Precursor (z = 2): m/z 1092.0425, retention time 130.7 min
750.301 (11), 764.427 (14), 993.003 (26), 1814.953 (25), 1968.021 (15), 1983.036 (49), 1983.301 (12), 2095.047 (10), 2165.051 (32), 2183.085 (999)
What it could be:
- TDLEM[Dioxidation]QIEGLKEELAYLR | 0.35
- something else | 0.65
Peaks accounted for: 764.43: y6 | 750.30: b6 | 2183.09: precursor

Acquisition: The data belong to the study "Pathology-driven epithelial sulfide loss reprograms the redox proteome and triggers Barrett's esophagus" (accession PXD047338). Sample source (organism): Homo sapiens. Biopsies lysed in HEN buffer with NBF-Cl; persulfidated proteins enriched (dimedone-based switch) or total proteome after methanol/chloroform precipitation; trypsin digestion, HLB desalting; nanoLC C18 gradient, timsTOF Pro 2 PASEF DDA; PEAKS Online. The proteins had been digested by trypsin. Instrument = timsTOF Pro 2.